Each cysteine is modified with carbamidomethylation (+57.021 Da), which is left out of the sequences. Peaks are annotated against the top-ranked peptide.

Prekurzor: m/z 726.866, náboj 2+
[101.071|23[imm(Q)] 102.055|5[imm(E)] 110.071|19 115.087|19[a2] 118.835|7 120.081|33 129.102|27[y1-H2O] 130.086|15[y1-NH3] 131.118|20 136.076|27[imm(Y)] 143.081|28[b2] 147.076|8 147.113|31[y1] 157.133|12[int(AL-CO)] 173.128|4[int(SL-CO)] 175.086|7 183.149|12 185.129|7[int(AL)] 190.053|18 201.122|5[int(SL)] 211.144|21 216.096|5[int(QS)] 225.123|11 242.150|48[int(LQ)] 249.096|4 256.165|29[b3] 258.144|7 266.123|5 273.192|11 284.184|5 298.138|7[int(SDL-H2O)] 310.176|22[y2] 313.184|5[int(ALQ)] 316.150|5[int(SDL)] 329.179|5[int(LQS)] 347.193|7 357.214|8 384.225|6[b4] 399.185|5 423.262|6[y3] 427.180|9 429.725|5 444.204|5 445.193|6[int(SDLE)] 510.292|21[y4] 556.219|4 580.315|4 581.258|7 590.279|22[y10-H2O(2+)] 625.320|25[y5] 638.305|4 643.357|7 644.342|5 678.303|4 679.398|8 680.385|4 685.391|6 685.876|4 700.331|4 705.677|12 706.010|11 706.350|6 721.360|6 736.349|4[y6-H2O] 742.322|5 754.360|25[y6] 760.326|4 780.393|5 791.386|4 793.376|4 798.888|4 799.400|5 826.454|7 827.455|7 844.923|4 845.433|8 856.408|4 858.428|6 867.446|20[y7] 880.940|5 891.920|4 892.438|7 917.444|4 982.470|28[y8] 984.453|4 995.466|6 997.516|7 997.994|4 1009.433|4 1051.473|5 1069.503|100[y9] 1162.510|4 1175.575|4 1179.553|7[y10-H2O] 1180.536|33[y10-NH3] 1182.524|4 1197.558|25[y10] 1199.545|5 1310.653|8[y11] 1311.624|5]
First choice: AALQSDLEDSLYK
Probability correct: 99%
Monoisotopic mass: 1451.7144 Da
Bond coverage: 11 of 12
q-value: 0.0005
Protein match: SRC kinase signaling inhibitor 1 (SRCIN1, Q9C0H9)

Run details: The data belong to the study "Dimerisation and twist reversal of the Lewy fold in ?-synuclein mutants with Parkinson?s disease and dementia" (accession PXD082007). Species: Homo sapiens. Sample details: material: brain; extract: sarkosyl-insoluble fraction; clinical group: Parkinson's disease; method: label-free LC-MS/MS, Q Exactive Plus. Digested with trypsin. Ion dissociation was performed by HCD.